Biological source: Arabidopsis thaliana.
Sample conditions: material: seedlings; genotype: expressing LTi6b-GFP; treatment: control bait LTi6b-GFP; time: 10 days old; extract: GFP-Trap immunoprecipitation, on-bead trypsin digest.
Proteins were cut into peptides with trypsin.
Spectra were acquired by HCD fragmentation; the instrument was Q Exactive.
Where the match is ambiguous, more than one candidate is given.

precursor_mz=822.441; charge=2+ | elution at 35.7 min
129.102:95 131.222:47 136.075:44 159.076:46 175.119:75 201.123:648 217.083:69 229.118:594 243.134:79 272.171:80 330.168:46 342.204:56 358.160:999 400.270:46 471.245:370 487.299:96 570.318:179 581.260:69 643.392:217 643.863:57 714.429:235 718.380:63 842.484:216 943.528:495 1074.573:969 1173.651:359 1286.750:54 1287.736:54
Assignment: DIELVMTQAGVSKPR, probability 99%
Modified residues: none
Calculated mass: 1642.8712 Da
Backbone bonds with an ion: 12 of 14
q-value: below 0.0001
Neutral mass: 1642.867 Da
Order not fixed by the main ion series: D1-I2, G10-V11
Fragment ions:
m/z 175.119: y1
m/z 201.123: a2
m/z 229.118: b2
m/z 243.134: int IE
m/z 272.171: y2
m/z 330.168: a3
m/z 342.204: int ELV
m/z 358.160: b3
m/z 400.270: y3
m/z 471.245: b4
m/z 487.299: y4
m/z 570.318: b5
m/z 643.392: y6
m/z 643.863: y12²⁺
m/z 714.429: y7
m/z 842.484: y8
m/z 943.528: y9
m/z 1074.573: y10
m/z 1173.651: y11
m/z 1286.750: y12